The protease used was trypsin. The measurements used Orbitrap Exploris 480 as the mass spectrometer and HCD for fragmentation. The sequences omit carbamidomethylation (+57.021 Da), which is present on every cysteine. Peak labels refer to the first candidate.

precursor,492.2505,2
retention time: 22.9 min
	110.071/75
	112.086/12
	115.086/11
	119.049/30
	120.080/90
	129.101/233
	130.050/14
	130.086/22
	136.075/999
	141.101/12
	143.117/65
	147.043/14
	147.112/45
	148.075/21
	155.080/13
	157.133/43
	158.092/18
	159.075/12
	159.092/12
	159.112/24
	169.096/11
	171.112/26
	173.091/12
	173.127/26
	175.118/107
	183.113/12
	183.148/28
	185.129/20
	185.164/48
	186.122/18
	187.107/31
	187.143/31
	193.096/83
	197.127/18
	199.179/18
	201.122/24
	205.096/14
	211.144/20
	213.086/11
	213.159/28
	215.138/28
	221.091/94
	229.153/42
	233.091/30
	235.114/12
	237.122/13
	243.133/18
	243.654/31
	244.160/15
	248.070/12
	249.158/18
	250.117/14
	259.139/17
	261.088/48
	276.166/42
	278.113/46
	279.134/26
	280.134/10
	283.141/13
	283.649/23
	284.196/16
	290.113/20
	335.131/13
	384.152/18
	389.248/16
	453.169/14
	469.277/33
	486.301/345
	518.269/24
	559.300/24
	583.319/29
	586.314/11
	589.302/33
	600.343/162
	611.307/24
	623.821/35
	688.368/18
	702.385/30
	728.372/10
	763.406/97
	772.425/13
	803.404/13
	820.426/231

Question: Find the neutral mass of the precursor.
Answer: With 1.00728 as the proton mass, (m/z − 1.00728) × 2 = 982.486 Da.

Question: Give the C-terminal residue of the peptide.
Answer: Arginine [R].

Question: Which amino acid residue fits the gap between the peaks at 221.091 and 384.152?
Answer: With a residue mass of 163.063, tyrosine (Y) matches the gap of 163.061.

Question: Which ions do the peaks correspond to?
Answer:
- 175.12: y1
- 276.17: y2
- 389.25: y3
- 486.30: y4
- 243.65: y4^2
- 600.34: y5
- 763.41: y6
- 820.43: y7
- 221.09: b2
- 384.15: b3
- 158.09: y1-17
- 259.14: y2-17
- 469.28: y4-17
- 583.32: y5-17
- 803.40: y7-17
- 193.10: a2
- 183.15: int(PI-28)
- 187.14: int(IT-28)
- 197.13: int(IT-18)
- 211.14: int(PI)
- 215.14: int(IT)
- 250.12: int(YN-28)
- 278.11: int(YN)
- 335.13: int(GYN)
- 112.09: imm. R-17
- 136.08: imm. Y

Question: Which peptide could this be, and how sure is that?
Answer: YGYNPITR, 0.99

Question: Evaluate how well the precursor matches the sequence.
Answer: The error is -0.8 ppm relative to the theoretical m/z of 492.2509.